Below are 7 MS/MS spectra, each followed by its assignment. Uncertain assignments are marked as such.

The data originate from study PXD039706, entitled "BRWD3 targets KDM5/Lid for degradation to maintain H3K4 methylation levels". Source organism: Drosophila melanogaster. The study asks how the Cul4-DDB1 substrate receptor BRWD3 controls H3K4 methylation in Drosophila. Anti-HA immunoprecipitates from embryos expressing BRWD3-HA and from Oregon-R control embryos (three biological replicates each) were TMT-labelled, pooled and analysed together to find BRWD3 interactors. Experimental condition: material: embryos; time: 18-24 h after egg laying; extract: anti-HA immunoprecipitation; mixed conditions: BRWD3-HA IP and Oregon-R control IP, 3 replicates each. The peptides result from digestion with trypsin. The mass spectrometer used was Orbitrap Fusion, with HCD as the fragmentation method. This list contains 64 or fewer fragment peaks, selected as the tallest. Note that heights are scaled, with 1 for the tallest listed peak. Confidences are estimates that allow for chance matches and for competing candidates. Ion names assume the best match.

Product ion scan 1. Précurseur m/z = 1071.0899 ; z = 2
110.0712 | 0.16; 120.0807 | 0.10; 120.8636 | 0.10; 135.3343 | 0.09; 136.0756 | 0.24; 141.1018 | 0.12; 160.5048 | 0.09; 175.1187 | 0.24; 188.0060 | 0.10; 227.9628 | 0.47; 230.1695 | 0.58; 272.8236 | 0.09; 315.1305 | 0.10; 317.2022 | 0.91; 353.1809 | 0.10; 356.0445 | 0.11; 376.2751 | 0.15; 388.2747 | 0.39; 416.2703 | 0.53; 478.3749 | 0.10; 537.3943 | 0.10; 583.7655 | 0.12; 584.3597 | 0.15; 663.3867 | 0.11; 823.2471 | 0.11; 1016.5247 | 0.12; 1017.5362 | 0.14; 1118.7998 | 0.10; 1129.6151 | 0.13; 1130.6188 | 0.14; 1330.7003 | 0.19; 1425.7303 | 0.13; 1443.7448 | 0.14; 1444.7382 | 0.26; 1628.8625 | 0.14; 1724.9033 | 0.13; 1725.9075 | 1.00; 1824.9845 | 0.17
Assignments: 175.1187 (y1+); 1016.5247 (y10+); 1129.6151 (y11+); 1443.7448 (y14+); 1724.9033 (y17+); 317.2022 (b1+); 416.2703 (b2+); 584.3597 (b4+); 1425.7303 (y14-H2O+); 388.2747 (a2+); 315.1305 (int. NAE); 120.0807 (imm. F); 230.1695 (whole tag); 1017.5362 (y10+ isotope); 1130.6188 (y11+ isotope); 1444.7382 (y14+ isotope); 1725.9075 (y17+ isotope)
Best hit: [TMT6plex]-SVPAINAEILANAGGNPFR at M+1 - probable
Intensity explained: 64%; Species: Drosophila melanogaster

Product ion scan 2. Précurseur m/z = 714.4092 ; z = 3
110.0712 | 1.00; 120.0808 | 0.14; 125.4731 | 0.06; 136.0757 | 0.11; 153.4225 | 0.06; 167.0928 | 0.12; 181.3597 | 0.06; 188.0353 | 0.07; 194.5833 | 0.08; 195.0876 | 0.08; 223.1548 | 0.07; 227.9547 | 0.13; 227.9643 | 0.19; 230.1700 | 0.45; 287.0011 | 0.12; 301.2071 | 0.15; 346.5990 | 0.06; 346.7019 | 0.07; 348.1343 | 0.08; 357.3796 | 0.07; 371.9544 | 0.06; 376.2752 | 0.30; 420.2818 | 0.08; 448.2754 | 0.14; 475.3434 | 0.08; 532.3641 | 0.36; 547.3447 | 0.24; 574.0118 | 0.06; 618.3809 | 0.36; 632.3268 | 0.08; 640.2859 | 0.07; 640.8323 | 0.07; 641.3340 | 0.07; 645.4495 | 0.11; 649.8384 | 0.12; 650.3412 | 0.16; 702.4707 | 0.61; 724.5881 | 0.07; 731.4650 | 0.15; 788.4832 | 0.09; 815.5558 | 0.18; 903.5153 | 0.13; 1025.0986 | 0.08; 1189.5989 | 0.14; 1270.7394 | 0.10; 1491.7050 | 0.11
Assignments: 376.2752 (y1+); 475.3434 (y2+); 532.3641 (y3+); 645.4495 (y4+); 702.4707 (y5+); 815.5558 (y6+); 301.2071 (b1+); 448.2754 (b2+); 547.3447 (b3+); 618.3809 (b4+); 731.4650 (b5+); 788.4832 (b6+); 903.5153 (b7+); 1189.5989 (b10+); 420.2818 (a2+); 167.0928 (int. GH-CO); 195.0876 (int. GH); 110.0712 (imm. H); 120.0808 (imm. F); 230.1700 (whole tag)
Best hit: [TMT6plex]-AFVAIGDNN[Deamidated]GHIGLGVK[TMT6plex] - favoured; [TMT6plex]-AFVAIGDN[Deamidated]NGHIGLGVK[TMT6plex] - outside chance
Species: Drosophila melanogaster

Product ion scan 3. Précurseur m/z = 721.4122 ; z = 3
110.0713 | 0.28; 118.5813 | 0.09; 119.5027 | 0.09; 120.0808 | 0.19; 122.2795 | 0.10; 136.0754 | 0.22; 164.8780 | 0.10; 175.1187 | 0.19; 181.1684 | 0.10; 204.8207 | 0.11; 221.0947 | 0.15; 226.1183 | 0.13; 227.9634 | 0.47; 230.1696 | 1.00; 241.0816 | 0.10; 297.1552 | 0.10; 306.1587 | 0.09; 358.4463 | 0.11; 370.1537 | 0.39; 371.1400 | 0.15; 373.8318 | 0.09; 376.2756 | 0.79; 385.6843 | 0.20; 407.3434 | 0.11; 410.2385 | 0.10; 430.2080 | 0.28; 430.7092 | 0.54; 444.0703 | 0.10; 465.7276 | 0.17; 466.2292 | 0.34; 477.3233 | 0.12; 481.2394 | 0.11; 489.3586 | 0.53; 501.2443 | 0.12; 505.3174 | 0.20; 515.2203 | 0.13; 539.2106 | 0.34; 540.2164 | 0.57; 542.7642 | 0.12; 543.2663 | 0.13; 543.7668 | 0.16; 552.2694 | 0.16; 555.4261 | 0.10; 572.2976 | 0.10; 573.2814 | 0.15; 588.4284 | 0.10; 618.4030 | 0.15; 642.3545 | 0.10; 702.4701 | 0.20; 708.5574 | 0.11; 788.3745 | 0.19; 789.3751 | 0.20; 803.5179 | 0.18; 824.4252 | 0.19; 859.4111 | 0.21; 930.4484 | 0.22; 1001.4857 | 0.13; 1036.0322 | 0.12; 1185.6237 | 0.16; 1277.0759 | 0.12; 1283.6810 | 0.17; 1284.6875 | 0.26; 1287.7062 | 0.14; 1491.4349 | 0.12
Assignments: 376.2756 (y1+); 489.3586 (y2+); 588.4284 (y3+); 702.4701 (y4+); 803.5179 (y5+); 573.2814 (b3+); 788.3745 (b5+); 859.4111 (b6+); 930.4484 (b7+); 1001.4857 (b8+); 230.1696 (whole tag); 789.3751 (b5+ isotope)
Best hit: [TMT6plex]-NNDTNAAATAALTNVLK[TMT6plex] at M+2 - probable
Intensity explained: 30%; Species: Drosophila melanogaster

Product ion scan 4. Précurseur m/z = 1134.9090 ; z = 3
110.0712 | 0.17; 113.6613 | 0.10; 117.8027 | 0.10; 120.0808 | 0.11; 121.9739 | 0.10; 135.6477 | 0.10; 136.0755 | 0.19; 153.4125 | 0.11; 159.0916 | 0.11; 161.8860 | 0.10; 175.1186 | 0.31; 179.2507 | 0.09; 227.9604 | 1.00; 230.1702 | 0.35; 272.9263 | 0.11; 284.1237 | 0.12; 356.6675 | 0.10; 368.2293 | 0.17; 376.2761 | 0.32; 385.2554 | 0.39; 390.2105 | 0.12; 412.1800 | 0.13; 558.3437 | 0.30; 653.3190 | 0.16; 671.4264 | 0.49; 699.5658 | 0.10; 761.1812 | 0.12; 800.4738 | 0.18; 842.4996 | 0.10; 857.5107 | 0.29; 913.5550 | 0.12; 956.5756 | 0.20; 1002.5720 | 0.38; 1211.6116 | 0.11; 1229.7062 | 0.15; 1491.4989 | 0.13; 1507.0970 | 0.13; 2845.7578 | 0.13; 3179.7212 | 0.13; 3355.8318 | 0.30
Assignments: 175.1186 (y1+); 385.2554 (y3+); 1002.5720 (y9+); 1229.7062 (y11+); 558.3437 (b3+); 671.4264 (b4+); 857.5107 (b5+); 956.5756 (b6+); 368.2293 (y3-NH3+); 284.1237 (int. PAD); 412.1800 (int. ENPA); 136.0755 (imm. Y); 159.0916 (imm. W); 230.1702 (whole tag)
Best hit: [TMT6plex]-LNTIWVSC[Carbamidomethyl]EGENPADQENIGAVNYLPIR at M+1 - probable
Intensity explained: 45%; Species: Drosophila melanogaster

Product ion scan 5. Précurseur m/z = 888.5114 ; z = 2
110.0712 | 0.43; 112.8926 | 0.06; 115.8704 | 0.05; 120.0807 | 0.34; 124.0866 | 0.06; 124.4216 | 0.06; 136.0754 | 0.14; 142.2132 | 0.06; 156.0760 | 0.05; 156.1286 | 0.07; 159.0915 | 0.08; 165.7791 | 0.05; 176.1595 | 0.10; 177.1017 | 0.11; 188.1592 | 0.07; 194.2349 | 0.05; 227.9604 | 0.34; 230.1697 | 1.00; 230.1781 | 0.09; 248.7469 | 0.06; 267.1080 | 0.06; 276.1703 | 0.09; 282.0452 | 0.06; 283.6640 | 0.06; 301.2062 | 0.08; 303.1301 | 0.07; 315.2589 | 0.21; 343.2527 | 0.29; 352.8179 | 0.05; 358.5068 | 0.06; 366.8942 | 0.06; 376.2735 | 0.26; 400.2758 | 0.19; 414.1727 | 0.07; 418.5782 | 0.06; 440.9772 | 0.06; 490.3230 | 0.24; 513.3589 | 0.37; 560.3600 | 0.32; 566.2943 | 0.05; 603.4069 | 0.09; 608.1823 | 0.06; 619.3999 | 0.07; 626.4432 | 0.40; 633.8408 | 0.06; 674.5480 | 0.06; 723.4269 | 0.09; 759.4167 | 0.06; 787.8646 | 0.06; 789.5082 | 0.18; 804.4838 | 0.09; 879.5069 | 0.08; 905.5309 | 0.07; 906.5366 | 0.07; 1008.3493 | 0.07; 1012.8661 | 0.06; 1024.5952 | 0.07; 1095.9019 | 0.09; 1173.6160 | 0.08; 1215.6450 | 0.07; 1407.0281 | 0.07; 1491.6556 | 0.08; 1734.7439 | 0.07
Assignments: 376.2735 (y1+); 560.3600 (y3+); 723.4269 (y4+); 343.2527 (b1+); 490.3230 (b2+); 603.4069 (b3+); 804.4838 (b5+); 905.5309 (b6+); 1215.6450 (b8+); 315.2589 (a1+); 879.5069 (precursor-NH3++); 303.1301 (int. SNT); 120.0807 (imm. F); 136.0754 (imm. Y); 230.1697 (whole tag); 906.5366 (b6+ isotope)
Best hit: [TMT6plex]-IFISNTFYPSK[TMT6plex] at M+1 - secure
Intensity explained: 42%; Species: Drosophila melanogaster

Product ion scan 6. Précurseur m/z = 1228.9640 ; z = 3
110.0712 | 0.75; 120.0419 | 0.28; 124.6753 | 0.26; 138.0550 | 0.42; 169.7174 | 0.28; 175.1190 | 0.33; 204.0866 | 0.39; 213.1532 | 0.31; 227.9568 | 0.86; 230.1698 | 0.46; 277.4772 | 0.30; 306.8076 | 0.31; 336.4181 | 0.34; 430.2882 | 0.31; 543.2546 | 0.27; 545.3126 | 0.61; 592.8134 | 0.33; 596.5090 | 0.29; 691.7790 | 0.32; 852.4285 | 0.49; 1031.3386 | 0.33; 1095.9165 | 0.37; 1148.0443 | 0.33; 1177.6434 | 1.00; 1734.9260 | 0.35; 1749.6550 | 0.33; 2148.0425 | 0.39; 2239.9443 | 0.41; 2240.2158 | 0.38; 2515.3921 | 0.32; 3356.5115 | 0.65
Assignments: 175.1190 (y1+); 1177.6434 (y11+); 1734.9260 (y16+); 430.2882 (b2+); 545.3126 (b3+); 852.4285 (b6+); 110.0712 (imm. H); 230.1698 (whole tag)
Best hit: [TMT6plex]-LSDYGSSGQLNSGFLGHQQTSLPLSSTTTTITR at M+1 - uncertain

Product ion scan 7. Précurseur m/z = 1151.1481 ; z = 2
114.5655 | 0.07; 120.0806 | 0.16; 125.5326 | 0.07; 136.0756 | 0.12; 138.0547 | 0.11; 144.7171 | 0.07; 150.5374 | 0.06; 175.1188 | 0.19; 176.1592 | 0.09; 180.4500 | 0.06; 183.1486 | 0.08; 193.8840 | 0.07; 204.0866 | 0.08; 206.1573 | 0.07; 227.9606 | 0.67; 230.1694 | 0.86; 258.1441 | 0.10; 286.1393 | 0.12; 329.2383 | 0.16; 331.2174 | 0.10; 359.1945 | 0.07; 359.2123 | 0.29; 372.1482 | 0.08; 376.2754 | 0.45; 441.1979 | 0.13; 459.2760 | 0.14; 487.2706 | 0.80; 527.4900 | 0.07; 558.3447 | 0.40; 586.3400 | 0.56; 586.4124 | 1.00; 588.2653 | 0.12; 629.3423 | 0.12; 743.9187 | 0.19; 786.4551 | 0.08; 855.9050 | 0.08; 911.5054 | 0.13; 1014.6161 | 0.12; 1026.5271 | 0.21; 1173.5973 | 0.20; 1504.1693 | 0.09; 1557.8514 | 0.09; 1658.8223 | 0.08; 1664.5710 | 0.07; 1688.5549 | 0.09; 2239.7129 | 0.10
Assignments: 376.2754 (y1+); 586.4124 (y3+); 1014.6161 (y7+); 359.2123 (b1+); 487.2706 (b2+); 586.3400 (b3+); 911.5054 (b6+); 1026.5271 (b7+); 1173.5973 (b8+); 331.2174 (a1+); 459.2760 (a2+); 558.3447 (a3+); 441.1979 (int. PVED); 588.2653 (int. PVEDF); 120.0806 (imm. F); 230.1694 (whole tag)
Best hit: [TMT6plex]-EQVPVEDFITNNVPIK[TMT6plex] at M+1 - secure
Intensity explained: 63%; Species: Drosophila melanogaster